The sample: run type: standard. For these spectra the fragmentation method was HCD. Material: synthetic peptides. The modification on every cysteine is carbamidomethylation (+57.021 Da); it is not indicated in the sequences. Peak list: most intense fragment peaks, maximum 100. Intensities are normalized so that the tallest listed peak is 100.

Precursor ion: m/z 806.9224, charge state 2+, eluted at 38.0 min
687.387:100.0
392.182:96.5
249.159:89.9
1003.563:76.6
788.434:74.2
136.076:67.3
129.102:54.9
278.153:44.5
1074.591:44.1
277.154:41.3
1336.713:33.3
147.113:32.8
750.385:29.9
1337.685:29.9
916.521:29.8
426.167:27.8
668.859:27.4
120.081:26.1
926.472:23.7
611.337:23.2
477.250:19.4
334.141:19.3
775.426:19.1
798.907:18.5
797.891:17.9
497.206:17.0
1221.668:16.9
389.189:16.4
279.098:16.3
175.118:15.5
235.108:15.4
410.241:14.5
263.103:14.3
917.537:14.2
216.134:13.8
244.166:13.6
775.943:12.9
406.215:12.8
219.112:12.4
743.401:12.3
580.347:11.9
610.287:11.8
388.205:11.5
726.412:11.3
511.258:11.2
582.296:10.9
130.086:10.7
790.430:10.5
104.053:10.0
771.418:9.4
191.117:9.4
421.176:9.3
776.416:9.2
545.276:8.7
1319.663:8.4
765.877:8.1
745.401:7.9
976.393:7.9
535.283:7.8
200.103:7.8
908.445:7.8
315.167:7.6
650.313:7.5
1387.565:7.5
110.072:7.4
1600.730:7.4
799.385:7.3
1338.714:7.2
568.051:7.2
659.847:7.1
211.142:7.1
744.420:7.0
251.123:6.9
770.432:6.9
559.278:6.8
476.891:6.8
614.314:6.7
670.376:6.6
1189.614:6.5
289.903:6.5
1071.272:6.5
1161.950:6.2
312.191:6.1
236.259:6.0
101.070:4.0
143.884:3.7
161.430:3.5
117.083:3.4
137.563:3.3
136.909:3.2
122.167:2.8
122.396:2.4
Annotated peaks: 147.113 (y1); 278.153 (y2); 406.215 (y3); 477.250 (y4); 687.387 (y6); 788.434 (y7); 916.521 (y8); 1003.563 (y9); 1074.591 (y10); 1221.668 (y11); 611.337 (y11^2+); 668.859 (y12^2+); 750.385 (y13^2+); 277.154 (b2); 392.182 (b3); 610.287 (b5); 926.472 (b8); 129.102 (y1-H2O); 130.086 (y1-NH3); 389.189 (y3-NH3); 770.432 (y7-H2O); 771.418 (y7-NH3); 1319.663 (y12-NH3); 908.445 (b8-H2O); 1189.614 (b11-H2O); 659.847 (b12-NH3^2+); 249.159 (a2); 582.296 (a5); 191.117 (FA-CO internal); 200.103 (AQ internal); 216.134 (SK internal); 219.112 (FA internal); 235.108 (DF-CO internal); 263.103 (DF internal); 279.098 (YD internal); 312.191 (TPL internal); 334.141 (DFA internal); 410.241 (PLAQ internal); 426.167 (YDF internal); 497.206 (YDFA internal); 101.070 (imm(Q)); 104.053 (imm(M)); 120.081 (imm(F)); 136.076 (imm(Y))
Peptide call: IYDFASKTPLAQMK, high, 99%
Molecular formula: C74H117N17O21S
Share of listed intensity explained: 73%
Backbone bonds with an ion: 12 of 13